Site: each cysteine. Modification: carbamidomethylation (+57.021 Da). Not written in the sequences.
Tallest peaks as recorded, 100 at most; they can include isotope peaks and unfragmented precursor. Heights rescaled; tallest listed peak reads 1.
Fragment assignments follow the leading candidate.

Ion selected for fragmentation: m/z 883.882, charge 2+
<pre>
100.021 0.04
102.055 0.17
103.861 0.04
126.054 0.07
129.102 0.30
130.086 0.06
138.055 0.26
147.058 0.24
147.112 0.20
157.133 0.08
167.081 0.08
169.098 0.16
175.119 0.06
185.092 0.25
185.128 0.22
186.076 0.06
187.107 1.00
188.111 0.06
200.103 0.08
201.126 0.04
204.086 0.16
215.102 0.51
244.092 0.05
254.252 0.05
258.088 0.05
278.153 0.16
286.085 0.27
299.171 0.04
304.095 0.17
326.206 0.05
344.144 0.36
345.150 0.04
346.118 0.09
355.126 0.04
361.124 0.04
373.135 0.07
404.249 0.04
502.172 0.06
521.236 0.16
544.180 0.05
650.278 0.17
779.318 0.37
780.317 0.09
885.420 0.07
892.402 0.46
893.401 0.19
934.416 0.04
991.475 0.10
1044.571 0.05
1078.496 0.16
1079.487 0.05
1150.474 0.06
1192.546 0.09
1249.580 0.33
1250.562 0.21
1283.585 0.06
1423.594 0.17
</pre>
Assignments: y1 147.112, y2 278.153, y4 521.236, y5 650.278, y6 779.318, y7 892.402, y8 991.475, y9 1078.496, y10 1192.546, y11 1249.580, y1-H2O 129.102, y1-NH3 130.086, EEN internal 373.135, EENE internal 502.172, imm(E) 102.055, y6 isotope 780.317, y7 isotope 893.401
Best candidate: [Carbamyl]-DVEMGNSVIEENEMK, 0.99
Molecular formula: C70H115N19O30S2
Bonds covered: 10 of 14
Source protein: Excitatory amino acid transporter 1 (SLC1A3, P43003)
Species: Homo sapiens

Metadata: Material from Homo sapiens was analysed. The sample: run type: fraction series; material: post-mortem brain tissue; clinical group: dementia; fraction: ERLIC fraction 16. The sample was digested using trypsin. Peptide fragmentation: HCD.